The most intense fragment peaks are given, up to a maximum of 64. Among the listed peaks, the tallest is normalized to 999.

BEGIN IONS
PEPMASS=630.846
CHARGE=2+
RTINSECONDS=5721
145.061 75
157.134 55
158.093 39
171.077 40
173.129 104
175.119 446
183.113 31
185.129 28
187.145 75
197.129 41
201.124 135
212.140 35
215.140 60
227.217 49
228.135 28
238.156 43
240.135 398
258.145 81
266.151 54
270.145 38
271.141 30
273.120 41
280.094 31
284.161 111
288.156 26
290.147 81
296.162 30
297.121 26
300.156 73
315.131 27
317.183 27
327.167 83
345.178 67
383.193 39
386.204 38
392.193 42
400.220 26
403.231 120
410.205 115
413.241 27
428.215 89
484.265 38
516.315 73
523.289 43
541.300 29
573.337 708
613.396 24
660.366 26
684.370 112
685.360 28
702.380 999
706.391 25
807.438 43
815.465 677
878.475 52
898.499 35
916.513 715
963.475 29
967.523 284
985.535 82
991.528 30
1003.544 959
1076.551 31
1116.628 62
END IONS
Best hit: GSLSTIEGLLDR (0.99)
Calculated monoisotopic mass: 1259.6721 Da
Intensity explained: 82%
Source protein: Zinc finger protein ZPR1 (zpr1, Q7ZTY3)
Protein positions: 123-134
Species: Danio rerio
Neutral mass: 1259.677 Da
Peak annotations: 145.061 = b2, 158.093 = y1-NH3, 173.129 = int. SL-CO, 175.119 = y1, 183.113 = int. SL-H2O, 187.145 = int. TI-CO, 197.129 = int. TI-H2O, 201.124 = int. SL, 215.140 = int. TI, 240.135 = b3-H2O, 258.145 = b3, 270.145 = int. SLS-H2O, 273.120 = y2-NH3, 288.156 = int. SLS, 290.147 = y2, 300.156 = int. IEG, 317.183 = a4, 327.167 = b4-H2O, 345.178 = b4, 386.204 = y3-NH3, 403.231 = y3, 413.241 = int. IEGL, 428.215 = b5-H2O, 516.315 = y4, 541.300 = b6-H2O, 573.337 = y5, 684.370 = y6-H2O, 685.360 = y6-NH3, 702.380 = y6, 815.465 = y7, 898.499 = y8-H2O, 916.513 = y8, 985.535 = y9-H2O, 1003.544 = y9, 1116.628 = y10

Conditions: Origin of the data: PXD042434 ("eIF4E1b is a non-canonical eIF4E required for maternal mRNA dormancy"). Taxonomy: Danio rerio. The enzyme used for digestion was trypsin. How were the ions fragmented? By HCD.